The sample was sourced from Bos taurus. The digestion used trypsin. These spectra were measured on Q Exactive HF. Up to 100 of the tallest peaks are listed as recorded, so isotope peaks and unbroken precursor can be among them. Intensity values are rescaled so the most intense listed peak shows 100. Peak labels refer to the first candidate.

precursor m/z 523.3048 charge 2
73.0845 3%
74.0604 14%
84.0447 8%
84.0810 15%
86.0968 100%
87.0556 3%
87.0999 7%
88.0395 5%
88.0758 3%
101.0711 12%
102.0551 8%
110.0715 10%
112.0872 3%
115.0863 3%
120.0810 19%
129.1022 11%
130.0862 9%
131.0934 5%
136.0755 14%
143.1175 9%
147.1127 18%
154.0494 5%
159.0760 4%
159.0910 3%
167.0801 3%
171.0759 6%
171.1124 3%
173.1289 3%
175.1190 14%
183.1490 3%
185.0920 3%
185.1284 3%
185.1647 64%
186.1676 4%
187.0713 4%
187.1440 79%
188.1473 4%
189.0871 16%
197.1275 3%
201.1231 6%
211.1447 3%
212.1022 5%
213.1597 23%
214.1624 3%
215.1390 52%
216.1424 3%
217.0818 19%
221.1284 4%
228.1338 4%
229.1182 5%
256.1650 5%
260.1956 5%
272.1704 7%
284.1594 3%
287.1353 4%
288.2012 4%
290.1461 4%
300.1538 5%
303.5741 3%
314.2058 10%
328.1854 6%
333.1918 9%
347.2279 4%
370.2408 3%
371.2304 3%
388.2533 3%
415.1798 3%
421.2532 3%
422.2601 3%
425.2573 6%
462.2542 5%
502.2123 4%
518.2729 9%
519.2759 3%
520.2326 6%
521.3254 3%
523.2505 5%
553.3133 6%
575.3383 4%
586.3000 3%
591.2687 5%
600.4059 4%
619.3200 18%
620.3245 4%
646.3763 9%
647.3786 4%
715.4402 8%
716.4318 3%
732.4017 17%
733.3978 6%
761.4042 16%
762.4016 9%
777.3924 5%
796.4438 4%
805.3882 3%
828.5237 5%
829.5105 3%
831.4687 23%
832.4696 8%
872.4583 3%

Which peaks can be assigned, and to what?
| m/z | ion |
|---|---|
| 74.0604 | a1 |
| 84.0447 | immonium Q-NH3 |
| 84.0810 | immonium K-NH3 |
| 86.0968 | immonium L/I |
| 87.0999 | immonium L/I isotope |
| 101.0711 | immonium Q |
| 129.1022 | y1-H2O |
| 130.0862 | y1-NH3 |
| 147.1127 | y1 |
| 159.0760 | int. TG |
| 159.0910 | immonium W |
| 185.1647 | int. LV-CO |
| 186.1676 | int. LV-CO isotope |
| 187.1440 | a2 |
| 188.1473 | a2 isotope |
| 197.1275 | b2-H2O |
| 213.1597 | int. LV |
| 214.1624 | int. LV isotope |
| 215.1390 | b2 |
| 216.1424 | b2 isotope |
| 287.1353 | int. TGQ |
| 314.2058 | b3 |
| 333.1918 | y2 |
| 371.2304 | int. VLTG |
| 518.2729 | y4 |
| 519.2759 | y4 isotope |
| 619.3200 | y5 |
| 620.3245 | y5 isotope |
| 732.4017 | y6 |
| 831.4687 | y7 |
| 832.4696 | y7 isotope |

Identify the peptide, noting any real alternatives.
TLVLTGQWK, 0.99

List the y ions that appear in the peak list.
y1, y2, y4, y5, y6 and y7.

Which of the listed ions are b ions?
b2 and b3.

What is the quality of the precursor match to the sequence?
The calculated m/z is 523.3057, so the error is -1.7 ppm.